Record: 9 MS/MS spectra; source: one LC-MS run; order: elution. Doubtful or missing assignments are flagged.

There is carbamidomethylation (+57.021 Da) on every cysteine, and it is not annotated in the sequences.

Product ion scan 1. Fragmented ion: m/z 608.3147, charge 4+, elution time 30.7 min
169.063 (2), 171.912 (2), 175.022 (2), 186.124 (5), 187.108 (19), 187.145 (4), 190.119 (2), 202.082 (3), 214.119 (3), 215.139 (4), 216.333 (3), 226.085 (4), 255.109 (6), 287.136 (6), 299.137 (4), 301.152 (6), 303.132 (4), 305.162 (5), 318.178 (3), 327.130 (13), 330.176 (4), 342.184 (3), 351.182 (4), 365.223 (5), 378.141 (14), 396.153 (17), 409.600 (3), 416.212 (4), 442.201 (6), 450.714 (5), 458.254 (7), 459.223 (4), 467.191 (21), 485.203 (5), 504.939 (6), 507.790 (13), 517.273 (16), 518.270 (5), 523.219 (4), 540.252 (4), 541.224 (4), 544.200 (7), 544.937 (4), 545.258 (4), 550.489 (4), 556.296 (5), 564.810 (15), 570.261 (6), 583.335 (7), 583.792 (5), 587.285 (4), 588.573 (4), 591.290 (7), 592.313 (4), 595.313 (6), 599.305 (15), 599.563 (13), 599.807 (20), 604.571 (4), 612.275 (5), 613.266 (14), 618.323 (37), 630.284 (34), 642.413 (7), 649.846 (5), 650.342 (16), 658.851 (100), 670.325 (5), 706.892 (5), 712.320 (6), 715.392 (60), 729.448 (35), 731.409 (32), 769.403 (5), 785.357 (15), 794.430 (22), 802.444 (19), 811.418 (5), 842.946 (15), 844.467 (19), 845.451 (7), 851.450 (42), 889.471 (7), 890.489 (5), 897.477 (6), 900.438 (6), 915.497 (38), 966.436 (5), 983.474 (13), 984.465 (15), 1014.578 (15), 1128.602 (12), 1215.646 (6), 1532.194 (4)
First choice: [Carbamyl]-KGTENGVNGTLTSNVADSPRNKK [high, 99%]
Mods: carbamylation on the N-terminus
Elemental formula: C98H168N34O38
Source protein: Translocating chain-associated membrane protein 1 (TRAM1, Q15629)
Species: Homo sapiens
Peak assignments: internal VN-28 at 186.124, internal TL-28 at 187.145, internal SN at 202.082, internal VN at 214.119, internal TL at 215.139, b5^2 at 287.136, internal SNV at 301.152, internal TSN at 303.132, b3 at 330.176, y6^2 at 365.223, internal LTSN at 416.212, b9^2 at 450.714, y8^2 at 458.254, b4 at 459.223, y9^2 at 507.790, y10-17^2 at 556.296, y10^2 at 564.810, b12-18^2 at 599.305, y11-17^2 at 599.807, b6-18 at 612.275, b6-17 at 613.266, b6 at 630.284, y5 at 642.413, y12-18^2 at 649.846, y12-17^2 at 650.342, y12^2 at 658.851, b7-17 at 712.320, y13^2 at 715.392, y6 at 729.448, y15^2 at 794.430, y16-17^2 at 842.946, y7 at 844.467, y16^2 at 851.450, y8 at 915.497, y9 at 1014.578, y10 at 1128.602, y11 at 1215.646

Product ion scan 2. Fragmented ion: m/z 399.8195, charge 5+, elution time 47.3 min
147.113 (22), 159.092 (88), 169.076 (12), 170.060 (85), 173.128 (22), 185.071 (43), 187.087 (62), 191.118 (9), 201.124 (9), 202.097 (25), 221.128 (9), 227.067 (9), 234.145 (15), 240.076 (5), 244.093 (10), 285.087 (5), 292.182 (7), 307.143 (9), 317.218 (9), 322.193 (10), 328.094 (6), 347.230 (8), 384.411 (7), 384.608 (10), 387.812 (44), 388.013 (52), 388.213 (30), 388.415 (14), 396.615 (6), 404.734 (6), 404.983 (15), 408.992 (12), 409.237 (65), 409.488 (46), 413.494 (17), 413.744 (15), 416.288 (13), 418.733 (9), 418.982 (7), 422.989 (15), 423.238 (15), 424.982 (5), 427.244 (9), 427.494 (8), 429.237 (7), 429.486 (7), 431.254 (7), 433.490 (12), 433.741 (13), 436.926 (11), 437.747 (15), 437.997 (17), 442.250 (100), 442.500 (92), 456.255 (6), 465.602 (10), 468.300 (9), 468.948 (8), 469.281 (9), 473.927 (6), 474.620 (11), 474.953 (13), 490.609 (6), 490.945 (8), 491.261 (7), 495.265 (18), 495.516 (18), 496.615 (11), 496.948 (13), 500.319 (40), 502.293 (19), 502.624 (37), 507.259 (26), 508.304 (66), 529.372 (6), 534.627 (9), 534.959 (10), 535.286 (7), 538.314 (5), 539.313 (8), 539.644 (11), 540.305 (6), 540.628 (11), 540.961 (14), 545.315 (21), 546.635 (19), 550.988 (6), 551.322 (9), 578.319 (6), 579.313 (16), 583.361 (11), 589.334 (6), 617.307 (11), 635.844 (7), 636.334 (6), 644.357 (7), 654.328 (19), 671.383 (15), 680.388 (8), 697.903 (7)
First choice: [Carbamyl]-WDQTLAARRRDVHLSK [high, 99%]
Mods: carbamylation on the N-terminus
Elemental formula: C85H139N31O25
Source protein: Protein polybromo-1 (PBRM1, Q86U86)
Species: Homo sapiens
Peak assignments: y1 at 147.113, imm. W at 159.092, a1 at 202.097, y2 at 234.145, y5^2 at 292.182, y3 at 347.230, y11^3 at 436.926, y12^3 at 474.620, y12^3 M+1 at 474.953, y13^3 at 508.304, y14^3 at 550.988, y14^3 M+1 at 551.322, y5 at 583.361, y15^3 at 589.334

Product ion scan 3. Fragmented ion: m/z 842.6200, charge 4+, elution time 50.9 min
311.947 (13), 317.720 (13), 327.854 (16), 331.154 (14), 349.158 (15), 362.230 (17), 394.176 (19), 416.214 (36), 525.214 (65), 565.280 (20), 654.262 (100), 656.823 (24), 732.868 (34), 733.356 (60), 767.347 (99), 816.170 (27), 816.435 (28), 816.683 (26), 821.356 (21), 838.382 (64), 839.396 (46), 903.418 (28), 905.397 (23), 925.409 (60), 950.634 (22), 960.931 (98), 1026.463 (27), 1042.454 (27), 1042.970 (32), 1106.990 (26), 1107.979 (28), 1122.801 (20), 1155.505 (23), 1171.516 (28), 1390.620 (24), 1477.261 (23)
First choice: TGKEPVTSNLHEGNPEDDYEETSALEMSCK [fairly high, 90%]
Mods: only the fixed ones
Elemental formula: C138H215N37O57S2
Source protein: Histone-lysine N-methyltransferase MECOM (MECOM, Q03112)
Species: Homo sapiens
Peak assignments: y3 at 394.176, b4 at 416.214, y4 at 525.214, y5 at 654.262, b14^2 at 732.868, y6 at 767.347, y7-17 at 821.356, y7 at 838.382, b17^2 at 903.418, b25^3 at 905.397, y8 at 925.409, b18^2 at 960.931, y9 at 1026.463, b19^2 at 1042.454, b20^2 at 1106.990, y10 at 1155.505, b21^2 at 1171.516

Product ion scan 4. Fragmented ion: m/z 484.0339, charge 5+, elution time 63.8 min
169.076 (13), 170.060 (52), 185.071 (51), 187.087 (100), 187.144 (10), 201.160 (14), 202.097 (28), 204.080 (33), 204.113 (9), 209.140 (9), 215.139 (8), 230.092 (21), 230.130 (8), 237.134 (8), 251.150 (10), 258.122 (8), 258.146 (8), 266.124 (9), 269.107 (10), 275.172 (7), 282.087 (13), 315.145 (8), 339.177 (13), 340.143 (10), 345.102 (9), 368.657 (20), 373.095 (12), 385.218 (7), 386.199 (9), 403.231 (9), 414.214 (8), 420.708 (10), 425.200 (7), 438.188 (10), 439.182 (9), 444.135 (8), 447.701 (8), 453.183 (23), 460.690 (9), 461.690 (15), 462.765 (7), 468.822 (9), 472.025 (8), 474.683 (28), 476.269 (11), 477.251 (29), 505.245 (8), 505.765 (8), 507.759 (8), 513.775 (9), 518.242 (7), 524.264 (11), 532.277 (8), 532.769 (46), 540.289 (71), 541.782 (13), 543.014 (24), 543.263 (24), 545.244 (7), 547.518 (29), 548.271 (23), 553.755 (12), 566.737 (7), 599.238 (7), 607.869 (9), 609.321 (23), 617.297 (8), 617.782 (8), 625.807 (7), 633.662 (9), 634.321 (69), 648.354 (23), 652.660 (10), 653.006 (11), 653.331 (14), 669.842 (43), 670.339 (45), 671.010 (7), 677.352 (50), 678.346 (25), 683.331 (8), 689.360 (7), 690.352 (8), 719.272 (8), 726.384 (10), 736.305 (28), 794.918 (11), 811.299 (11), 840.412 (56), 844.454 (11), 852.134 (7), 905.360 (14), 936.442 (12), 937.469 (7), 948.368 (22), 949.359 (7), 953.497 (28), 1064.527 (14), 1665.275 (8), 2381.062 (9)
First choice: [Carbamyl]-WCAMHVHIAWQIYHHQQK [high, 99%]
Mods: carbamylation on the N-terminus
Elemental formula: C110H154N34O25S2
Source protein: Autism susceptibility gene 2 protein (AUTS2, Q8WXX7)
Species: Homo sapiens
Peak assignments: a1 at 202.097, b1 at 230.092, y2-17 at 258.146, y2 at 275.172, y5^2 at 339.177, internal AMH at 340.143, y3-18 at 385.218, y3-17 at 386.199, y3 at 403.231, internal IYH at 414.214, y6^2 at 420.708, internal YHH at 438.188, y7^2 at 477.251, y8-17^2 at 532.769, y4 at 540.289, y9-17^2 at 625.807, y9^2 at 634.321, y15^3 at 652.660, y10^2 at 669.842, y10^2 M+1 at 670.339, y5 at 677.352, y11^2 at 726.384, y12^2 at 794.918, y6 at 840.412, y13^2 at 844.454, y7 at 953.497, y8-17 at 1064.527

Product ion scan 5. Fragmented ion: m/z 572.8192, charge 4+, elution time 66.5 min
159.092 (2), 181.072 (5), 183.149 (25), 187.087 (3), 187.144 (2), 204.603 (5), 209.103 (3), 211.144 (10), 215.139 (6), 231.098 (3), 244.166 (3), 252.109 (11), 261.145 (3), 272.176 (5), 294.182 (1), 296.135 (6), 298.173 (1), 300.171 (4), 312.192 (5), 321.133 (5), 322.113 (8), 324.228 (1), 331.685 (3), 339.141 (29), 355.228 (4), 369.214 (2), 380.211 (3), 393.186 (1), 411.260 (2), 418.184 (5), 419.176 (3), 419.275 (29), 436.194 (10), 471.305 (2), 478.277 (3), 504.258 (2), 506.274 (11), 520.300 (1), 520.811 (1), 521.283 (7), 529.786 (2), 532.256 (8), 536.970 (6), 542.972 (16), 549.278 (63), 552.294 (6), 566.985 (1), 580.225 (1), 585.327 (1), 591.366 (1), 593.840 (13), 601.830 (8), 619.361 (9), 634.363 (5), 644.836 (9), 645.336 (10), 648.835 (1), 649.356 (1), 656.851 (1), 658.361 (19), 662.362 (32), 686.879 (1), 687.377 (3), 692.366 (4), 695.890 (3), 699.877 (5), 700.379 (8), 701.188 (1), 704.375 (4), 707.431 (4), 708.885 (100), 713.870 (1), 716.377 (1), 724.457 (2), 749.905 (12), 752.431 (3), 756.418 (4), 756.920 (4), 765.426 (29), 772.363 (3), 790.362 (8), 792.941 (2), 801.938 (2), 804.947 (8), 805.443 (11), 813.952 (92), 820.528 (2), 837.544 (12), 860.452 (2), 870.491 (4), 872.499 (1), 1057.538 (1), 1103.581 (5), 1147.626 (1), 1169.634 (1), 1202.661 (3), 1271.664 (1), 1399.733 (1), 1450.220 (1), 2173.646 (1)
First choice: [Carbamyl]-HASPILPITEFSDIPRRAPK [high, 99%]
Mods: carbamylation on the N-terminus
Elemental formula: C103H166N30O29
Source protein: Lamina-associated polypeptide 2, isoforms beta/gamma (TMPO, P42167)
Species: Homo sapiens
Peak assignments: b1 at 181.072, internal PI-28 at 183.149, internal IT-28 at 187.144, internal PI at 211.144, internal IT at 215.139, internal TE at 231.098, y2 at 244.166, b2 at 252.109, internal PIT-18 at 294.182, y3-17 at 298.173, internal PIT at 312.192, b3-18 at 321.133, internal PIL at 324.228, b6^2 at 331.685, b3 at 339.141, internal ASPI at 369.214, b7^2 at 380.211, internal SPIL at 411.260, b4-18 at 418.184, y7^2 at 419.275, b4 at 436.194, y4 at 471.305, b9-18^2 at 478.277, y9^2 at 520.300, a5 at 521.283, y14^3 at 542.972, b5 at 549.278, y10-17^2 at 585.327, y10^2 at 593.840, a6 at 634.363, y11-18^2 at 649.356, y11^2 at 658.361, b6 at 662.362, y12-18^2 at 699.877, y12-18^2 M+1 at 700.379, y6-17 at 707.431, y12^2 at 708.885, y6 at 724.457, y13-18^2 at 756.418, y13-18^2 M+1 at 756.920, y13^2 at 765.426, y14-18^2 at 804.947, y14-17^2 at 805.443, y14^2 at 813.952, y7 at 837.544, y15^2 at 870.491, b8 at 872.499, y10-17 at 1169.634, y12-17 at 1399.733

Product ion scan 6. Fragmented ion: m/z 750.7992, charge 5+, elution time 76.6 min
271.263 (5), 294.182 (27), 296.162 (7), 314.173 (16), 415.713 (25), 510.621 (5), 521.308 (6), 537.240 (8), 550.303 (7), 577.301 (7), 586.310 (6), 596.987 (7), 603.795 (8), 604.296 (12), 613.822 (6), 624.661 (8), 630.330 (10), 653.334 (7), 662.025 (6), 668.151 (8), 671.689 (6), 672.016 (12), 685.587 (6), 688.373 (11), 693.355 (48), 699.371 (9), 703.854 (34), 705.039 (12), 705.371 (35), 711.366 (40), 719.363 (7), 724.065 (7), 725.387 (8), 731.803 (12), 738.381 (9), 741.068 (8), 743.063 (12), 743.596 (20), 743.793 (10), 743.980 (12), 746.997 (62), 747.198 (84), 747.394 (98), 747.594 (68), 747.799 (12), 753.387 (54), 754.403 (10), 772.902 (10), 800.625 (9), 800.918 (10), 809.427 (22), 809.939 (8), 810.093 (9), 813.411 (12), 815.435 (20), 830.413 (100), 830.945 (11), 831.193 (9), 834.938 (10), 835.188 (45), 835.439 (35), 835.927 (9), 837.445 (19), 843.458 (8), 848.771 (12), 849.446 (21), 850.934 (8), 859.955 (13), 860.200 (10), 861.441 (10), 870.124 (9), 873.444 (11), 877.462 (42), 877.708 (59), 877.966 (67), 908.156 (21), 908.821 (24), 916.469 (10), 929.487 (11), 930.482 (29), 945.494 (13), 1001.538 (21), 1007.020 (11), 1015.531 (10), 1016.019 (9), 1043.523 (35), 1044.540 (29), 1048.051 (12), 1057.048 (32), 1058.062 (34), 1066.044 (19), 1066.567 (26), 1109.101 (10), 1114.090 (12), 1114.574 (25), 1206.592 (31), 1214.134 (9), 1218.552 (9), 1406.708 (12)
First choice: EIAVHIGDRDNAVRNAALNTIVTVYNVHGDQVFK with an M+1 precursor [fairly high, 90%]
Mods: none
Elemental formula: C164H262N50O51
Source protein: Cytoskeleton-associated protein 5 (CKAP5, Q14008)
Species: Homo sapiens
Peak assignments: y2 at 294.182, b3-18 at 296.162, b3 at 314.173, y7^2 at 415.713, y4 at 521.308, b5 at 550.303, y10^2 at 603.795, y10^2 M+1 at 604.296, y11^2 at 653.334, y6 at 693.355, y12^2 at 703.854, precursor-18^5 at 746.997, precursor-17^5 at 747.198, precursor-17^5 M+1 at 747.394, precursor-17^5 M+2 at 747.594, precursor-17^5 M+3 at 747.799, y13^2 at 753.387, y14-18^2 at 800.918, y14^2 at 809.939, b23^3 at 815.435, y7 at 830.413, b15^2 at 830.945, b8 at 835.439, y8 at 929.487, b19-17^2 at 1007.020, b19^2 at 1015.531, y9 at 1043.523, b20-18^2 at 1057.048, b20^2 at 1066.044, b21-17^2 at 1114.090, y10 at 1206.592, b23-17^2 at 1214.134, y12 at 1406.708

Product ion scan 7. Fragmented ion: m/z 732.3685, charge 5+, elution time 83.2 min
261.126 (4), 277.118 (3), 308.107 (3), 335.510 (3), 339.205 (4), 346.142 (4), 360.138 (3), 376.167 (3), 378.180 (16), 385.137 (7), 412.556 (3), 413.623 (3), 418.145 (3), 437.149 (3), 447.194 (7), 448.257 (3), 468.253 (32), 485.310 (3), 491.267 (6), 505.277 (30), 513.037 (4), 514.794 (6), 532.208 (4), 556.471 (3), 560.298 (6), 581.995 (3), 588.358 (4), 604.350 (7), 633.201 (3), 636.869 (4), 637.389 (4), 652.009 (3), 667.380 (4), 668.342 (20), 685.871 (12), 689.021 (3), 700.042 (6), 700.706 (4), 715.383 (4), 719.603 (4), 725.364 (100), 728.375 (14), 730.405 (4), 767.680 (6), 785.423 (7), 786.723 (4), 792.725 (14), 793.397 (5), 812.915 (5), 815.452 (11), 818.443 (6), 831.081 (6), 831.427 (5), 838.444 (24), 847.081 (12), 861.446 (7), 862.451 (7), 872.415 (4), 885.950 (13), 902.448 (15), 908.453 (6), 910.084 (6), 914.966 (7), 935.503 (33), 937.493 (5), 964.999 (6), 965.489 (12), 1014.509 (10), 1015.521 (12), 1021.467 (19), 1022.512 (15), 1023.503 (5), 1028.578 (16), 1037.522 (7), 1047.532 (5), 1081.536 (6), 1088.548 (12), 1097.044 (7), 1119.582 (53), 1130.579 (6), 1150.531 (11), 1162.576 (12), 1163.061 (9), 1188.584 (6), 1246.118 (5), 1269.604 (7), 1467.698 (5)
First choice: VDMTTEEIDALVHREIISHNAYPSPLGYGGFPK with an M+1 precursor [medium, 80%]; else VDMTTEEIDALVHREIISHN[Deamidated]AYPSPLGYGGFPK [very low, 5%]
The extra dalton could be deamidation or an isotope peak.
Source protein: Methionine aminopeptidase 1D, mitochondrial (METAP1D, Q6UB28)
Species: Homo sapiens
Peak assignments for the leading candidate: internal YP at 261.126, b3 at 346.142, internal TEE at 360.138, b4 at 447.194, y4 at 448.257, y9^2 at 468.253, y5 at 505.277, y11^2 at 560.298, y6 at 668.342, y7 at 725.364, y8 at 838.444, y9 at 935.503, y19-17^2 at 1015.521, y10 at 1022.512, y11 at 1119.582, b22^2 at 1269.604, y14 at 1467.698
Looks chimeric with: ESADFWCFECEQLLCAK, 3+, precursor 731.64. Ions: y3 at 378.180, y4 at 491.267, y5 at 604.350, y7 at 861.446

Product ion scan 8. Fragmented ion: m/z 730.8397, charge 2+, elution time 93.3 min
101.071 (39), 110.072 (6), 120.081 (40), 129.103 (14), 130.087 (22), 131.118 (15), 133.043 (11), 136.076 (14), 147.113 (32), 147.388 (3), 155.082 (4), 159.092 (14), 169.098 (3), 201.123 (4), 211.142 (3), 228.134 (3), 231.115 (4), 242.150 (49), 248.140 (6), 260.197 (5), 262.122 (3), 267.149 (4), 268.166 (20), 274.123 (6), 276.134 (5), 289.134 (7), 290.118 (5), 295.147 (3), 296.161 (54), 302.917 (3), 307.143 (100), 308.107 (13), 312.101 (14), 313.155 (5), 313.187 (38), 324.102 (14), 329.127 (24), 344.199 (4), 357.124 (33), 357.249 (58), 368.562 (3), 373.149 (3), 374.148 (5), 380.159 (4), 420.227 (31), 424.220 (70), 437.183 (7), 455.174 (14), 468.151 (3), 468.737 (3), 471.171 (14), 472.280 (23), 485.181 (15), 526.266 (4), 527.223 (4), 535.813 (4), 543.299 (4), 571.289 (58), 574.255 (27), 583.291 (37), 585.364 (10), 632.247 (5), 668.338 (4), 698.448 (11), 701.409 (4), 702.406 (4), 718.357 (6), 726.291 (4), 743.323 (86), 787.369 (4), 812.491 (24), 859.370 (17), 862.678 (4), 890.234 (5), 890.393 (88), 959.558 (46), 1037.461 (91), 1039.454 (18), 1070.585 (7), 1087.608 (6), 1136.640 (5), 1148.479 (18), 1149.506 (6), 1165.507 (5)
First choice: [Gln->pyro-Glu]-QALQFFCYICK [high, 99%]
Mods: cyclisation to pyroglutamate on the N-terminus
Elemental formula: C68H97N15O17S2
Source protein: Cip1-interacting zinc finger protein (CIZ1, Q9ULV3)
Species: Homo sapiens
Peak assignments: imm. Q at 101.071, imm. F at 120.081, y1-18 at 129.103, y1-17 at 130.087, imm. C(cam) at 133.043, imm. Y at 136.076, y1 at 147.113, a2 at 155.082, internal LQ at 242.150, internal QF-28 at 248.140, internal FF-28 at 267.149, a3 at 268.166, internal IC at 274.123, internal QF at 276.134, y2-18 at 289.134, y2-17 at 290.118, internal FF at 295.147, b3 at 296.161, y2 at 307.143, internal FC at 308.107, internal ALQ at 313.187, internal CY at 324.102, y3 at 420.227, b4 at 424.220, y6-17^2 at 437.183, internal FFC at 455.174, internal FCY at 471.171, b5 at 571.289, y4 at 583.291, b6 at 718.357, y5-17 at 726.291, y5 at 743.323, y6 at 890.393, y7 at 1037.461

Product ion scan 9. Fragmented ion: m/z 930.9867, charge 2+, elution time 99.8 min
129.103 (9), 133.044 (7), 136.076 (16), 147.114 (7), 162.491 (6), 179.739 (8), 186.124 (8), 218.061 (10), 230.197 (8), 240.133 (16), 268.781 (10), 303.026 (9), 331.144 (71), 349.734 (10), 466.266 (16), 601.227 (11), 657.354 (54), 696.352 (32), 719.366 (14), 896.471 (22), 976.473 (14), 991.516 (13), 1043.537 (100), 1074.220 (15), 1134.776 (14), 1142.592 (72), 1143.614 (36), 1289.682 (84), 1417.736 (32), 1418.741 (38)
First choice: LGCLQFVFSITEFATK [high, 99%]
Mods: only the fixed ones
Elemental formula: C87H133N19O24S
Source protein: PHD finger protein 12 (PHF12, Q96QT6)
Species: Homo sapiens
Peak assignments: y1-18 at 129.103, imm. C(cam) at 133.044, y1 at 147.114, internal GC at 218.061, b3 at 331.144, y4 at 466.266, y6 at 696.352, b6 at 719.366, y8 at 896.471, y9 at 1043.537, y10 at 1142.592, y11 at 1289.682, y12 at 1417.736, y12 M+1 at 1418.741

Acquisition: The sample analysed here came from Homo sapiens. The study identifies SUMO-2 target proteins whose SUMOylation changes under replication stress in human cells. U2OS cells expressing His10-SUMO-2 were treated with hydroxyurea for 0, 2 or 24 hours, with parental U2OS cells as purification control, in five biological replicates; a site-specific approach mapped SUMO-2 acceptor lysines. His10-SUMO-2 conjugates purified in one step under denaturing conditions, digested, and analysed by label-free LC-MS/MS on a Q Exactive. Conditions of this sample: strain: U2OS; treatment: hydroxyurea; time: 2 h; extract: His10-SUMO-2 conjugate purification (denaturing). Peptides were generated by digestion with trypsin. Fragmentation technique: HCD.